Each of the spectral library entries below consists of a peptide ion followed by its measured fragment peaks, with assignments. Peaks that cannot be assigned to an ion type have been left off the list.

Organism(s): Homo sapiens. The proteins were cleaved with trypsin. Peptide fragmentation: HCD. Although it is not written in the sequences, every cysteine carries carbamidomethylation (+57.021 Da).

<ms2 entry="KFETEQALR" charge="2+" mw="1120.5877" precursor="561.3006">
<masses>120.081 175.119 185.129 276.172 288.203 487.301 717.382 828.429 846.434 993.499</masses>
<heights>16 40 24 9 22 17 42 7 79 100</heights>
<assignment>"immonium F" "y1" "AL internal" "b2" "y2" "y4" "y6" "y7-H2O" "y7" "y8"</assignment>
</ms2>
Probability correct: 0.99

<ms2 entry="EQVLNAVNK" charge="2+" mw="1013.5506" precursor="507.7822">
<masses>129.102 130.087 147.113 186.087 200.141 228.136 240.098 243.147 244.131 258.109 261.157 285.157 299.173 339.166 360.224 398.243 431.262 545.303 658.385 757.457</masses>
<heights>55 17 23 16 9 21 100 10 16 42 69 11 26 39 23 22 32 67 60 40</heights>
<assignment>"y1-H2O" "y1-NH3" "y1" "NA internal" "QV-CO internal" "QV internal" "b2-H2O" "y2-H2O" "y2-NH3" "b2" "y2" "NAV internal" "LNA internal" "b3-H2O" "y3" "VLNA internal" "y4" "y5" "y6" "y7"</assignment>
</ms2>
Probability correct: 0.99

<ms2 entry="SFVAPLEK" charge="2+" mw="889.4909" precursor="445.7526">
<masses>120.081 129.102 147.113 183.150 207.113 211.145 235.108 258.145 276.157 340.189 486.292 557.331 656.398</masses>
<heights>44 39 15 7 100 7 17 9 13 8 42 19 16</heights>
<assignment>"immonium F" "y1-H2O" "y1" "PL-CO internal" "a2" "PL internal" "b2" "y2-H2O" "y2" "PLE internal" "y4" "y5" "y6"</assignment>
</ms2>
Probability correct: 0.99

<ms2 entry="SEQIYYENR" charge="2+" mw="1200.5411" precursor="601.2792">
<masses>136.076 158.093 175.118 189.087 214.155 217.082 240.098 242.152 258.109 272.137 289.162 293.115 327.133 345.139 418.204 440.216 484.233 581.268 727.312 744.331 857.412 968.437 985.473</masses>
<heights>22 4 16 46 8 31 5 7 5 7 26 4 7 31 13 4 11 41 4 100 48 12 20</heights>
<assignment>"immonium Y" "y1-NH3" "y1" "a2" "QI-CO internal" "b2" "EQ-H2O internal" "QI internal" "EQ internal" "y2-NH3" "y2" "YE internal" "b3-H2O" "b3" "y3" "b4-H2O" "y7-H2O++" "y4" "y5-NH3" "y5" "y6" "y7-NH3" "y7"</assignment>
</ms2>
Probability correct: 0.99